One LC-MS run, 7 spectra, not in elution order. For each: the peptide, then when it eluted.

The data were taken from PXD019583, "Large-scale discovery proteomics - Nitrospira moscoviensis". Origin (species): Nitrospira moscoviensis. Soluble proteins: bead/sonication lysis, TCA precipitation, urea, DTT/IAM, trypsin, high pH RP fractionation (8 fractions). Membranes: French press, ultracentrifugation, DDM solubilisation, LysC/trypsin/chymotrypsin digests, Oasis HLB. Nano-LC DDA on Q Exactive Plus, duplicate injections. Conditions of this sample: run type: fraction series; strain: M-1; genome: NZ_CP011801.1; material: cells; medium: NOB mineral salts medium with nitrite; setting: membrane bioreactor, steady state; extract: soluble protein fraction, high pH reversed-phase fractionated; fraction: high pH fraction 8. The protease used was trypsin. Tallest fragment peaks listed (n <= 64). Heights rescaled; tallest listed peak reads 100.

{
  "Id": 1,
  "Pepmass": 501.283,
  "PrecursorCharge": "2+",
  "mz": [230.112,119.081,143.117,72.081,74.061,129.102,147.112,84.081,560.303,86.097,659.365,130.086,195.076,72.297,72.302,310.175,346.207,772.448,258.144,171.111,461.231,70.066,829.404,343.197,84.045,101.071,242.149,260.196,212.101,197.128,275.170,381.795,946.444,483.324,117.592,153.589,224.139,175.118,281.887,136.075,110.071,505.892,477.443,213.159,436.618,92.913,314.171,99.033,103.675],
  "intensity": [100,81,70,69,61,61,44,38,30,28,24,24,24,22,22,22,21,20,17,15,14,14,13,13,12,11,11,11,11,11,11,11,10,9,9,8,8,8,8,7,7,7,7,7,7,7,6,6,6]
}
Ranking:
- TQIVVDAQK (99%)
Peaks accounted for: 72.081 imm(V), 74.061 a1, 84.045 imm(Q-NH3), 84.081 imm(K-NH3), 86.097 imm(L/I), 101.071 imm(Q), 129.102 y1-H2O, 130.086 y1-NH3, 147.112 y1, 212.101 b2-H2O, 213.159 int IV, 230.112 b2, 242.149 int QI, 258.144 y2-NH3, 275.170 y2, 314.171 int VVD, 343.197 b3, 346.207 y3, 461.231 y4, 560.303 y5, 659.365 y6, 772.448 y7
Eluted at 18.5 min

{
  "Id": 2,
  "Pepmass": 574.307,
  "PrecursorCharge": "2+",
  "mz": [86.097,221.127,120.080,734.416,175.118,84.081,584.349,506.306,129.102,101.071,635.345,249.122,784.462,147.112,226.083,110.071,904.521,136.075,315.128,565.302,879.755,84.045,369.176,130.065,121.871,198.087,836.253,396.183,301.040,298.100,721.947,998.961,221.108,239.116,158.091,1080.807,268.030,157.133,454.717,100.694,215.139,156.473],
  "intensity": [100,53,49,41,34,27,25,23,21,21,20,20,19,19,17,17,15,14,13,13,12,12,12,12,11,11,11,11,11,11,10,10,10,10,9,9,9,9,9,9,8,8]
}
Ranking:
- QDAVVEALFR (99%)
Peaks accounted for: 84.045 imm(E-H2O), 86.097 imm(L/I), 101.071 a1, 120.080 imm(F), 158.091 y1-NH3, 175.118 y1, 226.083 b2-H2O, 298.100 b3-NH3, 315.128 b3, 396.183 b4-H2O, 506.306 y4, 565.302 parent-H2O^2+, 635.345 y5, 734.416 y6, 904.521 y8
Eluted at 67.4 min

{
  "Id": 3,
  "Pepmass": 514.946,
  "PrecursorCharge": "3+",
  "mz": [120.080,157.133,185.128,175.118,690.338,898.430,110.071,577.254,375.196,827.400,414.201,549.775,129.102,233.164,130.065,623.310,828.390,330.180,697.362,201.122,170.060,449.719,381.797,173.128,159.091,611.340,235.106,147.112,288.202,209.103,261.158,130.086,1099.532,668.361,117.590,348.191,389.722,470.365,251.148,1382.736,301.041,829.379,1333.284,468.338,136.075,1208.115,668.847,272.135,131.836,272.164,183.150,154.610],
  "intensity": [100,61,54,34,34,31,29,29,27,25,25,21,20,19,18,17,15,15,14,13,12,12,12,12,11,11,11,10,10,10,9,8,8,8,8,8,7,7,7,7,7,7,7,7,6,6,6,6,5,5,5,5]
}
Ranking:
- LAIFSIAHLSDAER (99%)
Peaks accounted for: 110.071 imm(H), 120.080 imm(F), 157.133 a2, 173.128 int SI-CO, 175.118 y1, 185.128 b2, 201.122 int SI, 209.103 int AH, 233.164 int IF-CO, 235.106 int FS, 251.148 int HL, 261.158 int IF, 330.180 int IFS-H2O, 348.191 int IFS, 375.196 y3, 414.201 y7^2+, 449.719 y8^2+, 549.775 y10^2+, 577.254 y5, 623.310 y11^2+, 690.338 y6, 827.400 y7, 898.430 y8
Eluted at 71.0 min

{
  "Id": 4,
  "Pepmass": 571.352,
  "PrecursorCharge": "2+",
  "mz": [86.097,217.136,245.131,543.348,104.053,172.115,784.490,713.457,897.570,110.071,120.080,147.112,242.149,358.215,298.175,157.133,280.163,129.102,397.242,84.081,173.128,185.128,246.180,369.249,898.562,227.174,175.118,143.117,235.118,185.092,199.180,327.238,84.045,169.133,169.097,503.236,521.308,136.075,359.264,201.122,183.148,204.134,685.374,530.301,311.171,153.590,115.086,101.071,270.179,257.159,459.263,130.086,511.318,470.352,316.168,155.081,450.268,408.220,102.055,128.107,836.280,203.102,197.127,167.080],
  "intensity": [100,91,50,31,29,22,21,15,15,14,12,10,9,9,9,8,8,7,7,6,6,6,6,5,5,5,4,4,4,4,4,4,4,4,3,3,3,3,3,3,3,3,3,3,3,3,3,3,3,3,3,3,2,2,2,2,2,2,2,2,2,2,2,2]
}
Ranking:
- MLLAGLPSIVK (99%)
Peaks accounted for: 84.081 imm(K-NH3), 86.097 imm(L/I), 104.053 imm(M), 129.102 y1-H2O, 130.086 y1-NH3, 147.112 y1, 157.133 int LA-CO, 167.080 int PS-H2O, 173.128 int SI-CO, 185.092 int PS, 185.128 int LA, 199.180 int LL-CO, 201.122 int SI, 217.136 a2, 227.174 int LL, 242.149 int LAG, 245.131 b2, 246.180 y2, 280.163 int LPS-H2O, 298.175 int LPS, 358.215 b3, 359.264 y3, 397.242 int PSIV, 543.348 y5, 713.457 y7, 784.490 y8, 897.570 y9
Eluted at 76.7 min

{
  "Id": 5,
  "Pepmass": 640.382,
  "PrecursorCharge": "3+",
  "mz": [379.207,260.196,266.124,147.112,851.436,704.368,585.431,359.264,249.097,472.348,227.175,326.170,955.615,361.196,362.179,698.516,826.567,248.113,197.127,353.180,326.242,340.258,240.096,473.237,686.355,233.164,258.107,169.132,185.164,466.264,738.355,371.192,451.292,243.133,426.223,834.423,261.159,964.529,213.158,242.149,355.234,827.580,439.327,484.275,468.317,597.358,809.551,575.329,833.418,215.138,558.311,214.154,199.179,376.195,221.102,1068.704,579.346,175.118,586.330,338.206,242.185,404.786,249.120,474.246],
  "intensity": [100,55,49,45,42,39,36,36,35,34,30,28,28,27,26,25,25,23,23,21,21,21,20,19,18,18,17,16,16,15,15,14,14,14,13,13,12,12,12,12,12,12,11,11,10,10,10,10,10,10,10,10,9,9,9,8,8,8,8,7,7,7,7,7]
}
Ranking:
- QHIPVEFLEQILLVLK (99%)
Peaks accounted for: 147.112 y1, 169.132 int PV-CO, 185.164 int LV-CO, 197.127 int PV, 199.179 int IL-CO, 213.158 int LV, 214.154 int QI-CO, 215.138 int LE-CO, 227.175 int IL, 233.164 int FL-CO, 240.096 int EQ-H2O, 242.149 int QI, 242.185 y2-H2O, 243.133 int LE, 248.113 b2-H2O, 249.097 b2-NH3, 258.107 int EQ, 260.196 y2, 261.159 int FL, 266.124 b2, 326.170 int PVE, 326.242 int LLV, 340.258 int ILL, 353.180 int LEQ-H2O, 355.234 int QIL, 359.264 y3, 361.196 b3-H2O, 362.179 b3-NH3, 371.192 int LEQ, 379.207 b3, 426.223 b7^2+, 439.327 int ILLV, 468.317 int QILL, 472.348 y4, 473.237 int PVEF, 474.246 b8-NH3^2+, 484.275 int LEQI, 575.329 b5, 585.431 y5, 686.355 b6-H2O, 698.516 y6, 704.368 b6, 809.551 y7-NH3, 826.567 y7, 851.436 b7, 955.615 y8, 964.529 b8, 1068.704 y9
Eluted at 104.3 min

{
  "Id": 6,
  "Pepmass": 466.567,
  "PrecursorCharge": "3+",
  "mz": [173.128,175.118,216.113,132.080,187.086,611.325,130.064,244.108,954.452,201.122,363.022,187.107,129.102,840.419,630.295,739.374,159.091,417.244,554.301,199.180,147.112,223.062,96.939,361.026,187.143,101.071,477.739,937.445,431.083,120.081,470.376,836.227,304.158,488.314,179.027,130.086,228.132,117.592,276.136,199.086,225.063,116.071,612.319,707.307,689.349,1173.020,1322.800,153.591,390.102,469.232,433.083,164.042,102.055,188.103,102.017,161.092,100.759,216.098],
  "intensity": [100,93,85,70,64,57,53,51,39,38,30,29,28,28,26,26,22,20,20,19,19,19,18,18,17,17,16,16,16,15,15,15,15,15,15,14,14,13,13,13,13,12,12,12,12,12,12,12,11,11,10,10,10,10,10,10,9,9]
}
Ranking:
- GWSINTQGHLER (99%)
Peaks accounted for: 101.071 imm(Q), 102.055 imm(E), 159.091 imm(W), 175.118 y1, 216.113 a2, 244.108 b2, 304.158 y2, 417.244 y3, 469.232 y8-NH3^2+, 477.739 y8^2+, 554.301 y4, 611.325 y5, 739.374 y6, 840.419 y7, 937.445 y8-NH3, 954.452 y8
Eluted at 40.1 min

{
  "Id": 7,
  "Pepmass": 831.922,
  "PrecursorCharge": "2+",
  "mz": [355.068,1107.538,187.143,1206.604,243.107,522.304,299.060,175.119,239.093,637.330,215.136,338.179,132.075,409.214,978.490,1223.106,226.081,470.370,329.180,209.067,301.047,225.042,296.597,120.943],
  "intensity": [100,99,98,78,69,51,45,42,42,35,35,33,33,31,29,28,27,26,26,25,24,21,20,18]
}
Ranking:
- TLNQVENQVDIAYR (99%)
Peaks accounted for: 175.119 y1, 187.143 a2, 215.136 b2, 243.107 int NQ, 329.180 b3, 338.179 y2, 409.214 y3, 522.304 y4, 637.330 y5, 978.490 y8, 1107.538 y9, 1206.604 y10
Eluted at 58.0 min